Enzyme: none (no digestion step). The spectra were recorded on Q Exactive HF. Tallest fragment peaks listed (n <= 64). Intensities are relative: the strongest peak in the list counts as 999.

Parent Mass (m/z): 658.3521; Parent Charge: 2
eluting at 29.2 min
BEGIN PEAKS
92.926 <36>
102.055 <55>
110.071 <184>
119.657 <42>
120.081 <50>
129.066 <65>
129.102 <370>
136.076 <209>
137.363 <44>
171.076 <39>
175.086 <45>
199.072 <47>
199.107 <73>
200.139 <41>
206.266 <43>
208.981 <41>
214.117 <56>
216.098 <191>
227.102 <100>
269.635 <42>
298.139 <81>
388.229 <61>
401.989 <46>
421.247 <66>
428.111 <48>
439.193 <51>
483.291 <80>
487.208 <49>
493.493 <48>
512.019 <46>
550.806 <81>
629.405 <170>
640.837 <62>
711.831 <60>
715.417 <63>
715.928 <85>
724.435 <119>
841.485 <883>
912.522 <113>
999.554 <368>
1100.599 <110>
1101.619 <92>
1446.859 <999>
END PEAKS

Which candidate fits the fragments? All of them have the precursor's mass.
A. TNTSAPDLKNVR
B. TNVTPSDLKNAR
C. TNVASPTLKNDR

Option: A; peptide: TNTSAPDLKNVR. Matched b and y fragment ions: 9 for A, 3 for B and 4 for C.

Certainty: almost certain
Ions assigned:
* 199.072 = b2-17
* 216.098 = b2
* 388.229 = y3
* 421.247 = y7(2+)
* 550.806 = y10(2+)
* 629.405 = y5
* 841.485 = y7
* 912.522 = y8
* 999.554 = y9
* 1100.599 = y10